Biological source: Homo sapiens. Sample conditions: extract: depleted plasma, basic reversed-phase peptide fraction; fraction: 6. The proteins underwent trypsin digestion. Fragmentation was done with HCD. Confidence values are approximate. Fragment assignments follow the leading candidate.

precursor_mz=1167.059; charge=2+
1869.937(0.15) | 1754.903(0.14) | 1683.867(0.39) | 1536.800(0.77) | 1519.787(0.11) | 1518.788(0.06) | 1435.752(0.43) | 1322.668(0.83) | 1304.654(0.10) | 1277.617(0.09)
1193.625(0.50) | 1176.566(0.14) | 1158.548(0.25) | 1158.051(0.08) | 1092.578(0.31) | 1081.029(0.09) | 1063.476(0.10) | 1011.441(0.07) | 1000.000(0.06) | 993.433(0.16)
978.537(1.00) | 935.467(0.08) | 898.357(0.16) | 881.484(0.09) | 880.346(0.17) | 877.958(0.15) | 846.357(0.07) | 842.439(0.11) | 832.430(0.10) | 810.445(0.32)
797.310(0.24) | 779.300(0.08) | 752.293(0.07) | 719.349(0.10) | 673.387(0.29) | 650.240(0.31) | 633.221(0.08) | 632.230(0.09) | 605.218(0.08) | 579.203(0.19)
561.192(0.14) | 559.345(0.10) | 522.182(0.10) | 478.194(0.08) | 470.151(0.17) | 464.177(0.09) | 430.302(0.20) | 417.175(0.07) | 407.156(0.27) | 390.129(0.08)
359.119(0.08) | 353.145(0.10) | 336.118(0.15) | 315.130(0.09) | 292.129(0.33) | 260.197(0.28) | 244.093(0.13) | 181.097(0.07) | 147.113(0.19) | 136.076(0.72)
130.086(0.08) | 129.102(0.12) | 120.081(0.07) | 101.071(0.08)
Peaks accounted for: 147.11 is y1; 260.20 is y2; 430.30 is y4; 559.35 is y5; 673.39 is y6; 810.45 is y7; 881.48 is y8; 978.54 is y9; 1092.58 is y10; 1193.63 is y11; 1322.67 is y12; 1435.75 is y13; 1536.80 is y14; 1683.87 is y15; 842.44 is y15++; 1754.90 is y16; 877.96 is y16++; 1869.94 is y17; 935.47 is y17++; 1081.03 is y19++; 336.12 is b3; 464.18 is b4; 579.20 is b5; 650.24 is b6; 797.31 is b7; 898.36 is b8; 1011.44 is b9; 129.10 is y1-H2O; 130.09 is y1-NH3; 1304.65 is y12-H2O; 1518.79 is y14-H2O; 561.19 is b5-H2O; 632.23 is b6-H2O; 779.30 is b7-H2O; 880.35 is b8-H2O; 993.43 is b9-H2O; 1158.05 is parent-H2O++; 1158.55 is parent-NH3++; 244.09 is int. QD; 292.13 is int. YQ; 315.13 is int. QDA; 407.16 is int. DYQ; 478.19 is int. YQDA; 522.18 is int. DYQD; 101.07 is Imm-Q; 120.08 is Imm-F; 136.08 is Imm-Y; 1519.79 is y14-H2O isotope
First choice: GDYQDAFTIETNPAHNEGIIK, probability 99%
Elemental formula: C102H153N27O36 | Theoretical neutral mass: 2332.0972 Da | Intensity explained: 88% | Backbone bonds with an ion: 18 of 20 | Protein: Cadherin-5 (CDH5, P33151) | Protein's organism: Homo sapiens | Observed mass: 2332.103 Da | Order not shown by the fragments: G1-D2, G18-I19